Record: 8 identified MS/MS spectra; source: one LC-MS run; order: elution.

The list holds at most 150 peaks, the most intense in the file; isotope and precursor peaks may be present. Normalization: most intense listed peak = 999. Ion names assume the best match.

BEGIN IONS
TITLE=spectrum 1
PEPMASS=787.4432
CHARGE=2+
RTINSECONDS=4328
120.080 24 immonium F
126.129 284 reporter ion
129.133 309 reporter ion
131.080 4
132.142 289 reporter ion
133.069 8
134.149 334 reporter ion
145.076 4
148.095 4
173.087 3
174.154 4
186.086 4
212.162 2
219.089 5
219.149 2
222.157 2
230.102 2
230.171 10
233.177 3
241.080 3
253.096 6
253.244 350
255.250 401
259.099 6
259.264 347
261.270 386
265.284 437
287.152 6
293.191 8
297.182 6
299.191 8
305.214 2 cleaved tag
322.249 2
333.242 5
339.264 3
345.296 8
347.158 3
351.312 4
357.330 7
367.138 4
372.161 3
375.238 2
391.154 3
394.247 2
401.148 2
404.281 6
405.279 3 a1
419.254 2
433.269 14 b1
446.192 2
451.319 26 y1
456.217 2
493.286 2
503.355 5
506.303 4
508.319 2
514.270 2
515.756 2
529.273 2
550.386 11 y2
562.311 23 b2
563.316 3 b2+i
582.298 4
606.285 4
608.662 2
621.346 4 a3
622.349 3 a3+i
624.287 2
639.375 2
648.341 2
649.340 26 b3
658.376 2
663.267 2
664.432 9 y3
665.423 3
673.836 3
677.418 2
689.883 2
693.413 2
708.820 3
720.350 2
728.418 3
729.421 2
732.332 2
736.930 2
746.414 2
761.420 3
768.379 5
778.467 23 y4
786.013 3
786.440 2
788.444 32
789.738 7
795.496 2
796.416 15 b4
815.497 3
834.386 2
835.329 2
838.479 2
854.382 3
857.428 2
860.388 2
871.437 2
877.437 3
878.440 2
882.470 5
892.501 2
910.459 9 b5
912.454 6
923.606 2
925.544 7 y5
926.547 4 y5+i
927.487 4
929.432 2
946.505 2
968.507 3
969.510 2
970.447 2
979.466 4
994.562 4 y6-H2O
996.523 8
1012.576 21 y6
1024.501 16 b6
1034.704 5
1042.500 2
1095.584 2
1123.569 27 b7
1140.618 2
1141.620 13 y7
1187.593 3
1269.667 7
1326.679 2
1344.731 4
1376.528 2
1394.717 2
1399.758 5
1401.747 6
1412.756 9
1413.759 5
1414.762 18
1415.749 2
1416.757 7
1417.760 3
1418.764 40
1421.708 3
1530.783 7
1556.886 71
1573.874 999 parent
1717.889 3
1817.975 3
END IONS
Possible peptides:
1. [TMTpro]-QESFNNVK[TMTpro] | very likely, 90%
Calculated mass: 1572.8757 Da | Bond coverage: 7 of 7 | Source protein: small monomeric GTPase (Rab1a, A0A3L7IMK5) | Taxon: Cricetulus griseus | Observed mass: 1572.872 Da

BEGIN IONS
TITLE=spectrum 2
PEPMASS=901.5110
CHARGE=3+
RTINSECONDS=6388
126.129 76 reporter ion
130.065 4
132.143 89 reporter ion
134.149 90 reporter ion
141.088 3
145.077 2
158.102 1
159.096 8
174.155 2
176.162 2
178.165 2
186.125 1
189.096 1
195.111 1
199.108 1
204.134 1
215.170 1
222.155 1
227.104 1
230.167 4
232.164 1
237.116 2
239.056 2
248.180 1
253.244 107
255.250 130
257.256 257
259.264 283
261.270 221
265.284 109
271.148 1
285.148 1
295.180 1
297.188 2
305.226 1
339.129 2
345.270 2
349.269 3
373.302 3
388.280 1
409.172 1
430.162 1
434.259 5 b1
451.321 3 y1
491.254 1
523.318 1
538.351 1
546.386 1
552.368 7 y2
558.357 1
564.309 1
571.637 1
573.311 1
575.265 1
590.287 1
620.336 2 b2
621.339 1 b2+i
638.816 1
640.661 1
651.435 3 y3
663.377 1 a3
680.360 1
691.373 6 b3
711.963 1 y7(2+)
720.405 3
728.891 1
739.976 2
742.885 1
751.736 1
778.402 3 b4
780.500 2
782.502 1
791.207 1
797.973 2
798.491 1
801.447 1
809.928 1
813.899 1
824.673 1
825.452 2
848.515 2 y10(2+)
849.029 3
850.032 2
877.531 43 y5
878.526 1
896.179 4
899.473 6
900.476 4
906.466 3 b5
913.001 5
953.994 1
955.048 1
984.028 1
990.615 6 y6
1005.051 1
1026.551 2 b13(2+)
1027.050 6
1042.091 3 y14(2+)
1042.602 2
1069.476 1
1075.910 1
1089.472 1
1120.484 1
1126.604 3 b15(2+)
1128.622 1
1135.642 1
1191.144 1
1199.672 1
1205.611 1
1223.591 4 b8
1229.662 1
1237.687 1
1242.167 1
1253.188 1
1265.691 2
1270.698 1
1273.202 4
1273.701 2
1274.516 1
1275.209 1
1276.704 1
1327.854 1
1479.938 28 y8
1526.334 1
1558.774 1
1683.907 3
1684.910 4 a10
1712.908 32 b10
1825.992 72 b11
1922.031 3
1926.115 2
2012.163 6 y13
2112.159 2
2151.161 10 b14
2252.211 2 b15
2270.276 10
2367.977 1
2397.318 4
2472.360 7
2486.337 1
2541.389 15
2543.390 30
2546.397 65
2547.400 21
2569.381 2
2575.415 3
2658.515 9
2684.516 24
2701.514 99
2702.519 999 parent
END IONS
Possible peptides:
1. [TMTpro]-EWASQTTDGK[TMTpro]LPEVTK[TMTpro] | very likely, 90%
Calculated mass: 2701.5108 Da | Bond coverage: 13 of 15 | Observed mass: 2701.511 Da

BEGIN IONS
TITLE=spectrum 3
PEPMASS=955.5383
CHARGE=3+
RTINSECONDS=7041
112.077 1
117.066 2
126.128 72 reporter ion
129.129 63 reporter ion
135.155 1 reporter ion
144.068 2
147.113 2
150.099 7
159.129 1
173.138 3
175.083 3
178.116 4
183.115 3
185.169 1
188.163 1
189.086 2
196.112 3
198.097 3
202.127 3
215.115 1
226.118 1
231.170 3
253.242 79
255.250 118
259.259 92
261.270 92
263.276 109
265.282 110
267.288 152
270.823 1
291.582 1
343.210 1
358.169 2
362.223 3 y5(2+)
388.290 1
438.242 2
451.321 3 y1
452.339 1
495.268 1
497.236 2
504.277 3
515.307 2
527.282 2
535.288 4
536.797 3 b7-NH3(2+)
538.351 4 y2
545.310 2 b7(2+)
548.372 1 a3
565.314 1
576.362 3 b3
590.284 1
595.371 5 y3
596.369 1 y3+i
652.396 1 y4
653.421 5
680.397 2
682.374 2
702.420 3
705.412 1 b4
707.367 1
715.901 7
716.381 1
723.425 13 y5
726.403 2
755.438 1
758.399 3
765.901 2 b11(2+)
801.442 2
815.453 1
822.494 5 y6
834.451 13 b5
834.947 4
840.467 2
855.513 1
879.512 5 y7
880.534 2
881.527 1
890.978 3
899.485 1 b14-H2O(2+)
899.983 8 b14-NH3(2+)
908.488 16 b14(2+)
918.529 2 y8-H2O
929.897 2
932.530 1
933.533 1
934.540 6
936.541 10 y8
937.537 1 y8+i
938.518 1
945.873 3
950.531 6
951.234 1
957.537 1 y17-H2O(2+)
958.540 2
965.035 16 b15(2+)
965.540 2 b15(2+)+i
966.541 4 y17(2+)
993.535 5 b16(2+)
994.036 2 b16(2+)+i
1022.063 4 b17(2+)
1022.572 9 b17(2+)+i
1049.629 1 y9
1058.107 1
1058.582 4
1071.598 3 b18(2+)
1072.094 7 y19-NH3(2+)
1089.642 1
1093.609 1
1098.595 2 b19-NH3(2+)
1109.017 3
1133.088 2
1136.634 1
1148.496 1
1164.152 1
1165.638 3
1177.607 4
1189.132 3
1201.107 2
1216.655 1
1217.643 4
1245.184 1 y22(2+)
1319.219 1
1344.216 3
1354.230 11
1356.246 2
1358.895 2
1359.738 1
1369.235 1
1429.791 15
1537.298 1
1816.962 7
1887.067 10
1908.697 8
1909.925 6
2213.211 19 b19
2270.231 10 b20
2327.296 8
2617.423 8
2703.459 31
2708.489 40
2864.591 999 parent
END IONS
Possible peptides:
1. [TMTpro]-ALSEEVRPQDTVSVIGGVAGGSK[TMTpro] | very likely, 90%
Calculated mass: 2863.5900 Da | Bond coverage: 16 of 22 | Observed mass: 2863.593 Da

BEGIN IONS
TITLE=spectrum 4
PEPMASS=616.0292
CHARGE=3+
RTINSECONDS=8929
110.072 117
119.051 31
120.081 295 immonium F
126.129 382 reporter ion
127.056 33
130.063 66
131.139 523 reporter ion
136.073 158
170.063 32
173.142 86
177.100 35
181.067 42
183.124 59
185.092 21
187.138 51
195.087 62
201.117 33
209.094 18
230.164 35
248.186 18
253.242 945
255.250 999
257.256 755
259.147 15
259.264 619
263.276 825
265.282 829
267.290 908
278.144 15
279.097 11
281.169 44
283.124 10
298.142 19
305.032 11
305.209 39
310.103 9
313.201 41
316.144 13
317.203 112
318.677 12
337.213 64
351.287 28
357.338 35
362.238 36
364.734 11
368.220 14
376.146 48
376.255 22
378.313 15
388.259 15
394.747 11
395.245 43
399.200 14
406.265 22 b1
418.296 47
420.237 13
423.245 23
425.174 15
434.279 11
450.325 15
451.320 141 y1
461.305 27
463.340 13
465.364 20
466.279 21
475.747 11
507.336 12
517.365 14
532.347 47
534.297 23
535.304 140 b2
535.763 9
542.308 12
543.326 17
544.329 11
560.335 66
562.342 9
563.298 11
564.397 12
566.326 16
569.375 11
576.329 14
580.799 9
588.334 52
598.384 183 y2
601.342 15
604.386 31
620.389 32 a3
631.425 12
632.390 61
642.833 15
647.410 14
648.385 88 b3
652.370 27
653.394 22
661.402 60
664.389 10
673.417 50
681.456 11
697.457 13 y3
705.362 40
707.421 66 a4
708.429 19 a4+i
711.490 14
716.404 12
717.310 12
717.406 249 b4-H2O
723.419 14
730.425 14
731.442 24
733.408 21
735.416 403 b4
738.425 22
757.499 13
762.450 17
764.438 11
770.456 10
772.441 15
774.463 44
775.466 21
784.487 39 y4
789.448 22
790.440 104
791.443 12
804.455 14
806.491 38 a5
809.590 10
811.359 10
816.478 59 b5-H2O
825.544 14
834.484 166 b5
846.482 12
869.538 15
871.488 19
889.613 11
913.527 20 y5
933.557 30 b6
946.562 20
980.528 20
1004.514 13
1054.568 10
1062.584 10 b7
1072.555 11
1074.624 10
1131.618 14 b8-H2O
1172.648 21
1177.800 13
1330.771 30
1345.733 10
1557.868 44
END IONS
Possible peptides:
1. [TMTpro]-TELSVVESVFK[TMTpro] | near certain, 99%
Calculated mass: 1845.0745 Da | Bond coverage: 10 of 10 | Source protein: Eukaryotic translation initiation factor 6 (Eif6, G3HAQ2) | Taxon: Cricetulus griseus | Observed mass: 1845.066 Da

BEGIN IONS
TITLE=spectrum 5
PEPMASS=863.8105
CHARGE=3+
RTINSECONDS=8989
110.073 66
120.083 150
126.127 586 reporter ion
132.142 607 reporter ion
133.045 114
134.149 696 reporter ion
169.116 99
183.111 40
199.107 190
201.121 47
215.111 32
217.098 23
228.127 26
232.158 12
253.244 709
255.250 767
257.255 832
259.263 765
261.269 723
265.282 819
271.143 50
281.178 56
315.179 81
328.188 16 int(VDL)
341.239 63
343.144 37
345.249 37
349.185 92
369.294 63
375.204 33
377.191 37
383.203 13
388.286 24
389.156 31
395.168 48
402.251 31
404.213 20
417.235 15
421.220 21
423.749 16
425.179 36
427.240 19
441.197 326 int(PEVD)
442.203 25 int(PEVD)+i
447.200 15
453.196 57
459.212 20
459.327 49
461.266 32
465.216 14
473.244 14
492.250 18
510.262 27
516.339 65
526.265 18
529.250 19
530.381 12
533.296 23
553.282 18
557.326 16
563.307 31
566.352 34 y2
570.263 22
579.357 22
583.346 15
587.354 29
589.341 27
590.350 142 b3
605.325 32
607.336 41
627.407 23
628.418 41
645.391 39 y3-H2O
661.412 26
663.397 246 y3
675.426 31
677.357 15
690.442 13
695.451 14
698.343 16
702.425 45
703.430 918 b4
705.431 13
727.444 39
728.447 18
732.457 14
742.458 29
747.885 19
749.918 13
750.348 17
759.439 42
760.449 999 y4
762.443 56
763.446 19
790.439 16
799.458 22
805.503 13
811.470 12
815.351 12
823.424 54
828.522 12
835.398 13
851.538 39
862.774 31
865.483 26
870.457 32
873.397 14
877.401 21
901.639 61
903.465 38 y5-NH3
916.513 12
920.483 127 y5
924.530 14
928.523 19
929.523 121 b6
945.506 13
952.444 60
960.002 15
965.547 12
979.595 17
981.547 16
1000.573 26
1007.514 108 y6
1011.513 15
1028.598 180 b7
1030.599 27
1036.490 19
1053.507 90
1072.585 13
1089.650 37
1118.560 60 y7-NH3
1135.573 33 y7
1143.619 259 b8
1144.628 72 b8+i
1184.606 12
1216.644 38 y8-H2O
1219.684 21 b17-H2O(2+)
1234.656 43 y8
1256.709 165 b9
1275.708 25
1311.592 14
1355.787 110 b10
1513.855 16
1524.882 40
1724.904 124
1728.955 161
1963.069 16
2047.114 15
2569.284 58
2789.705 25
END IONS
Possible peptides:
1. [TMTpro]-GLDIPEVDLVVQSC[Carbamidomethyl]PPK[TMTpro]D | near certain, 99%
Calculated mass: 2588.4017 Da | Bond coverage: 13 of 17 | Observed mass: 2588.410 Da

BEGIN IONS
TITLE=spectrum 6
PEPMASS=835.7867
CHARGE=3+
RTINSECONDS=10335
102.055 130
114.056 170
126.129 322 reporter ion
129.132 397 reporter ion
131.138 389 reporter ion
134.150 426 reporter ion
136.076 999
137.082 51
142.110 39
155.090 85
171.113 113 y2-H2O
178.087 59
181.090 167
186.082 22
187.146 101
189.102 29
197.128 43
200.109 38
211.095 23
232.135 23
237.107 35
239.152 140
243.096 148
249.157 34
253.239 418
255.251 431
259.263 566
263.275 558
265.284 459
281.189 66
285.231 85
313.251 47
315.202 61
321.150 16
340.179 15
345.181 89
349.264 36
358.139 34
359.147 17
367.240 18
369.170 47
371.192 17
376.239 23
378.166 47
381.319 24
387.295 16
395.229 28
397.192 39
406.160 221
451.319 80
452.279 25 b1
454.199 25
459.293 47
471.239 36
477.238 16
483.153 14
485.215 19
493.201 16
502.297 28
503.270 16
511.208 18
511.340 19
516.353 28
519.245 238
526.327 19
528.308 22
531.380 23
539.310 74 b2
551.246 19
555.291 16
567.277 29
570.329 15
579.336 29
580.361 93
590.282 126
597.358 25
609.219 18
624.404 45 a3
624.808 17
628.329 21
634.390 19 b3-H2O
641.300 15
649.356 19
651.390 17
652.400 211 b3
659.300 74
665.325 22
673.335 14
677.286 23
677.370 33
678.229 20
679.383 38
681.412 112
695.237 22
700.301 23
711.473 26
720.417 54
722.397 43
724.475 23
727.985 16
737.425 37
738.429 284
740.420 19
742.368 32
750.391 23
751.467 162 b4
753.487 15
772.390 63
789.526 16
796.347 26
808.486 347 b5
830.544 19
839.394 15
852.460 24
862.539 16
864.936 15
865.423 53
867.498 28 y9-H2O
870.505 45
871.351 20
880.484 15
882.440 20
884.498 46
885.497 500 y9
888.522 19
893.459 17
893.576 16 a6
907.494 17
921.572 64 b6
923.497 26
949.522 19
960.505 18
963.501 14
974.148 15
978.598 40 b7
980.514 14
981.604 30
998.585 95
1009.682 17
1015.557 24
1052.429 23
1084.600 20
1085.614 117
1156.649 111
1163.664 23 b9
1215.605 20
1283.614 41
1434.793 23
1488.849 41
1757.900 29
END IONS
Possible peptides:
1. [TMTpro]-FSLVGIGGQDLNDGNPTLTLAV | very likely, 90%
Calculated mass: 2504.3447 Da | Bond coverage: 9 of 21 | Observed mass: 2504.338 Da

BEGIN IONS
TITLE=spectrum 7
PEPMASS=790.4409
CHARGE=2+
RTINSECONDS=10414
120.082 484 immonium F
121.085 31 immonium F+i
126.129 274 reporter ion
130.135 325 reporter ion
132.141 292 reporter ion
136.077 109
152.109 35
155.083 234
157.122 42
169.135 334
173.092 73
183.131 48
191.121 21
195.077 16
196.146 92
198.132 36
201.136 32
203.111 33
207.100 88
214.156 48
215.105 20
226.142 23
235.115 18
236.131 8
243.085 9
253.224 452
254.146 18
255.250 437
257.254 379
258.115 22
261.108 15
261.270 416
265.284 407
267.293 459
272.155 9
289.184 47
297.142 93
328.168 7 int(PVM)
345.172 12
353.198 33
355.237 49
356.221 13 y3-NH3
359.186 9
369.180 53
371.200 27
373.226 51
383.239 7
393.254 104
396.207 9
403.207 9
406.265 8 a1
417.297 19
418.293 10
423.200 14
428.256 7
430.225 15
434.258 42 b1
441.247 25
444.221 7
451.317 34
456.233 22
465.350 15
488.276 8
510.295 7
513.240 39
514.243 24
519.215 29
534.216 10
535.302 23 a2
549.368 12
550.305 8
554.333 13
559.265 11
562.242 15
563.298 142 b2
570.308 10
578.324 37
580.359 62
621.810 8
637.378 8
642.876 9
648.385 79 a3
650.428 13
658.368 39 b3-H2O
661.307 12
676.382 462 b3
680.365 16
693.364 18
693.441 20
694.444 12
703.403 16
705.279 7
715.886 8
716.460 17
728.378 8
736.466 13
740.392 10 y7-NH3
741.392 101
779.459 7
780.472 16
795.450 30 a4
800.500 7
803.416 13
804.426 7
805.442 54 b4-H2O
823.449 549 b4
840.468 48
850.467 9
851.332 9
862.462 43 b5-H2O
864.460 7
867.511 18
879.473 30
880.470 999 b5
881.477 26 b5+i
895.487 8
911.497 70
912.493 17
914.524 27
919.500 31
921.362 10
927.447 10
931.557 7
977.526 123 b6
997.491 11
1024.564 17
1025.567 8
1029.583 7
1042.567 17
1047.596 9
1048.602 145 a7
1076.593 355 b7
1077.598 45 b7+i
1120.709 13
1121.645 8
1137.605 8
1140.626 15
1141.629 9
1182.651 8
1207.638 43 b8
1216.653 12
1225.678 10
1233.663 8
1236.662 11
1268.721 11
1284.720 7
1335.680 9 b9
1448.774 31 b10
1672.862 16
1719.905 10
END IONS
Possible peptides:
1. [TMTpro]-EEIFGPVMQIL | near certain, 99%
Calculated mass: 1578.8652 Da | Bond coverage: 10 of 10 | Observed mass: 1578.867 Da

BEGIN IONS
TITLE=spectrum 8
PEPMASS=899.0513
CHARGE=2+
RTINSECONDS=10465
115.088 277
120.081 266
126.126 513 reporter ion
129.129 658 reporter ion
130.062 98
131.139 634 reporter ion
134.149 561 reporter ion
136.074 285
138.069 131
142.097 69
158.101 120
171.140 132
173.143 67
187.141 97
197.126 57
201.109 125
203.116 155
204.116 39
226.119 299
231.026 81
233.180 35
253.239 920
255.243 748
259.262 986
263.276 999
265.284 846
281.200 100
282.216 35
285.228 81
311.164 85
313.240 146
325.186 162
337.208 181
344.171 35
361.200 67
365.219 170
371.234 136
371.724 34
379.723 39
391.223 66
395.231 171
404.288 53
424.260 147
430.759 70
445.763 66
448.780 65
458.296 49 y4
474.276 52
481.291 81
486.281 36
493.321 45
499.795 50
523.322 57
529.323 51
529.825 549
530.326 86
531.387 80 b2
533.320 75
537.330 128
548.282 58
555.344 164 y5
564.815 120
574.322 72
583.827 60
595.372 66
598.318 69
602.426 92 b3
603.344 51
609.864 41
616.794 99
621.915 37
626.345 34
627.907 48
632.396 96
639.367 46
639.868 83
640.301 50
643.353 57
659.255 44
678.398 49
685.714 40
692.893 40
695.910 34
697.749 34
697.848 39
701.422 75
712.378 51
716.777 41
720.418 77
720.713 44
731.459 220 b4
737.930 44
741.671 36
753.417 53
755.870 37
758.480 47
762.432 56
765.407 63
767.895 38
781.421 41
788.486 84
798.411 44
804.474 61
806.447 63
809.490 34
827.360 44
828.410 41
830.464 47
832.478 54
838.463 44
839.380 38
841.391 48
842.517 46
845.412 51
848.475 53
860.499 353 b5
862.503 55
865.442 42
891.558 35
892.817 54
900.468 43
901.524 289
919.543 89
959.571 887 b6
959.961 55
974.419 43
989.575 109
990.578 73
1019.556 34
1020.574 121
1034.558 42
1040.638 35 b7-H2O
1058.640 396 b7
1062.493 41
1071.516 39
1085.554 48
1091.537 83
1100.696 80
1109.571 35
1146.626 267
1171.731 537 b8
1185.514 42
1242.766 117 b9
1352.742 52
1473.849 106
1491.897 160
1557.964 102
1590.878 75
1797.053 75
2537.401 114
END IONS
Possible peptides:
1. [TMTpro]-LLAEEVVLAPQVVL | near certain, 99%
Calculated mass: 1796.0984 Da | Bond coverage: 9 of 13 | Observed mass: 1796.088 Da

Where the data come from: Biological source: Cricetulus griseus. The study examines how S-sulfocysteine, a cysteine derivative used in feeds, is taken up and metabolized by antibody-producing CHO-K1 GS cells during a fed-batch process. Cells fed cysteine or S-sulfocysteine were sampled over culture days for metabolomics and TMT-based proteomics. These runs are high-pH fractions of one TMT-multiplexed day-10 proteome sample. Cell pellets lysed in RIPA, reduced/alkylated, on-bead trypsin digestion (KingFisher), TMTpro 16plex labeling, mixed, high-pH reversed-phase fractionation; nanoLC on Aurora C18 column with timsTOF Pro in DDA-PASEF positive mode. The sample: run type: fraction series; strain: CHO-K1 GS; material: cells; extract: tryptic peptides, high pH reversed-phase fraction; fraction: fraction 3. enzyme=trypsin. Data were collected on timsTOF Pro.